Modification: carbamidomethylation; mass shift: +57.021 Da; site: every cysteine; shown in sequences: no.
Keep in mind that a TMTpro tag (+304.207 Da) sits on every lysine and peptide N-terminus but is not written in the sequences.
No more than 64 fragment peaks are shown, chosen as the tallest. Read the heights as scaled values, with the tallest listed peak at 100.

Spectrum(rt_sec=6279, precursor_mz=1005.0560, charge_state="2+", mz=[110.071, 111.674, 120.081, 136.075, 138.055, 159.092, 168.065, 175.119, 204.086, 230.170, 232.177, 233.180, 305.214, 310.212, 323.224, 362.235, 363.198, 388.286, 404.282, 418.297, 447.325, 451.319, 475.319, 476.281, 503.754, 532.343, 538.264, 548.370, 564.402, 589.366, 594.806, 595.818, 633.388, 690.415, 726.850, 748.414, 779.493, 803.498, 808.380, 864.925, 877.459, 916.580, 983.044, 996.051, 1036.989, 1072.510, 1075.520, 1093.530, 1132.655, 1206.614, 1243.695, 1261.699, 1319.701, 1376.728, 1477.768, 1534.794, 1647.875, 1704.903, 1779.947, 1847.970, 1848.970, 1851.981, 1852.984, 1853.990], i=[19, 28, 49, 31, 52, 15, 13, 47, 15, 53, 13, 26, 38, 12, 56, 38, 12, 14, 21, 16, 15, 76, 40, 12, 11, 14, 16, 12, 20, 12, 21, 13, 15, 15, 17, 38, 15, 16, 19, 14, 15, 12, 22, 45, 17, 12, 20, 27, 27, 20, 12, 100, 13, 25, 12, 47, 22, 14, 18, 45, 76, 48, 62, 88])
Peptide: GLGTDEESILTLLTSR (near certain, 99%)
Chemical formula: C80[13C]7H150N20[15N]2O31 | Theoretical neutral mass: 2008.1013 Da | Error: -1.9 ppm | Explained intensity: 40% | Bond coverage: 13 of 15 | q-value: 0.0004 | Source protein: Annexin A5 (ANXA5, P08758) | Residues: 30-45 | Taxon: Homo sapiens | Order not shown by the fragments: E7-S8, T14-S15
Matched peaks: 175.119 is y1 | 363.198 is y3 | 476.281 is y4 | 589.366 is y5 | 690.415 is y6 | 803.498 is y7 | 916.580 is y8 | 1132.655 is y10 | 1261.699 is y11 | 1376.728 is y12 | 1477.768 is y13 | 1534.794 is y14 | 1647.875 is y15 | 362.235 is b1 | 475.319 is b2 | 532.343 is b3 | 633.388 is b4 | 748.414 is b5 | 877.459 is b6 | 1093.530 is b8 | 1206.614 is b9 | 1319.701 is b10 | 1243.695 is y11-H2O | 1075.520 is b8-H2O | 447.325 is a2 | 996.051 is p-H2O++ | 305.214 is intact tag

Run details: Source organism: Homo sapiens. Digestion: trypsin. Fragment spectra were generated by HCD and measured on Orbitrap Exploris 480.